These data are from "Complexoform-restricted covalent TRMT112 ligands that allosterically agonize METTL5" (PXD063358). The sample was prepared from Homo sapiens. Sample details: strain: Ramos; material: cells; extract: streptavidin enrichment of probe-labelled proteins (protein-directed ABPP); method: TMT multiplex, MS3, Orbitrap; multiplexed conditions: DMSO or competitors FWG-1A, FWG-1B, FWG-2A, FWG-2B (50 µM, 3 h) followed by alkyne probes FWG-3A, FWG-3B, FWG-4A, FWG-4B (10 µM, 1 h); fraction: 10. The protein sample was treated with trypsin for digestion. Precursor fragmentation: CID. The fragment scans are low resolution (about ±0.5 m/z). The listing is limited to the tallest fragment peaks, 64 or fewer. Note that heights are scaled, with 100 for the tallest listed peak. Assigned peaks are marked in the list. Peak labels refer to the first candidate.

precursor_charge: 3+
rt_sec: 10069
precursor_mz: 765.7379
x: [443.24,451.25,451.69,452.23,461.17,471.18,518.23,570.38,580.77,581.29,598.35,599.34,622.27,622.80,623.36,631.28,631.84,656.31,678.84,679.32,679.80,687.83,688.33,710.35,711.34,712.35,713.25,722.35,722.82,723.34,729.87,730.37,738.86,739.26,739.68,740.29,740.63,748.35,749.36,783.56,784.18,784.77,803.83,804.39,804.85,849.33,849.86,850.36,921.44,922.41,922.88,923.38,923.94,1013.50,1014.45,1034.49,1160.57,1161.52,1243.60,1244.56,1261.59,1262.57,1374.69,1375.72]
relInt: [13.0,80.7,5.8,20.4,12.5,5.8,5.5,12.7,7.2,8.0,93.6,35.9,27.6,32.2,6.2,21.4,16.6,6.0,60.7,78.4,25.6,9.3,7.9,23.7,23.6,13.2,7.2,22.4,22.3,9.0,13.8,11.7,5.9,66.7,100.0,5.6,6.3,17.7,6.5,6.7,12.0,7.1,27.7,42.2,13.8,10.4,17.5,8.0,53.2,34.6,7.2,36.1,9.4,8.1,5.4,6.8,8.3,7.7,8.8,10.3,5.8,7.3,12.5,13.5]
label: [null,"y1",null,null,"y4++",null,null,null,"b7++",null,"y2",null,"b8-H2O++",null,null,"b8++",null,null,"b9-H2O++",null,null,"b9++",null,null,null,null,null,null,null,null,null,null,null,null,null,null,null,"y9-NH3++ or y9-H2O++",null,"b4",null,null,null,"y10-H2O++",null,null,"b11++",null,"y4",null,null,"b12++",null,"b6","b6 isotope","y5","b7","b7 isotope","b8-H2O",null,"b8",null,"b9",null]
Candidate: [TMTpro]-FFALDDFTIC[Carbamidomethyl]YFK[TMTpro] (confidence 99%)
Elemental formula: C99[13C]14H161N17[15N]4O27S | Monoisotopic mass: 2294.1943 Da | Precursor error: -1.0 ppm | Bond coverage: 7 of 12 | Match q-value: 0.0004 | Protein: Pleckstrin homology domain-containing family A member 2 (PLEKHA2, Q9HB19) | Location: 219-231 | Observed mass: 2294.192 Da | Residues whose order the peaks leave open: F1-L4, C10-Y11